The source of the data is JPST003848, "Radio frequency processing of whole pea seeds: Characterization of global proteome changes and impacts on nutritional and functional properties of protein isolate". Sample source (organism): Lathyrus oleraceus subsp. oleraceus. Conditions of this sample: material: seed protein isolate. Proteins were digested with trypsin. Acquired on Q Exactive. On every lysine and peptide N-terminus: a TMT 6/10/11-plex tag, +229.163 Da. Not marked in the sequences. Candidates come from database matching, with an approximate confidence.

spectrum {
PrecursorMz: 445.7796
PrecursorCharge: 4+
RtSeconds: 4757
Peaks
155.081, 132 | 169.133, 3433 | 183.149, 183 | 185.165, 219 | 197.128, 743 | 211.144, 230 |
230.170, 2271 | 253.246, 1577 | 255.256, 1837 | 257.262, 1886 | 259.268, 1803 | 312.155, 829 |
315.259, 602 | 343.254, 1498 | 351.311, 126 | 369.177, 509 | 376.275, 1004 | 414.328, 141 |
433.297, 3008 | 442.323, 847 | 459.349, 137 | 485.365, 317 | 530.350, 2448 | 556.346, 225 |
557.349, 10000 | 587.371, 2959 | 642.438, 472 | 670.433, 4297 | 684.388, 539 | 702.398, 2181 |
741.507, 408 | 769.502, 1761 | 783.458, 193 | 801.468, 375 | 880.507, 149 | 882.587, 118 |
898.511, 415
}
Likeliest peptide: LVDLVIPVN[Deamidated]GPGK (0.99)
Calculated monoisotopic mass: 1779.0912 Da
Precursor error: -1.1 ppm
Share of listed intensity explained: 82%
Cleavages seen: 12 of 12
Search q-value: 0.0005
Precursor neutral mass: 1779.089 Da
Matched peaks:
155.081 → int. GP
169.133 → int. PV-CO
183.149 → int. IP-CO
197.128 → int. PV
211.144 → int. IP
230.170 → whole tag
312.155 → int. PVN[Deamidated]
315.259 → a1+
343.254 → b1+
369.177 → int. PVN[Deamidated]G
376.275 → y1+
414.328 → a2+
433.297 → y2+
442.323 → b2+
530.350 → y3+
557.349 → b3+
587.371 → y4+
642.438 → a4+
670.433 → b4+
702.398 → y5+
741.507 → a5+
769.502 → b5+
801.468 → y6+
882.587 → b6+
898.511 → y7+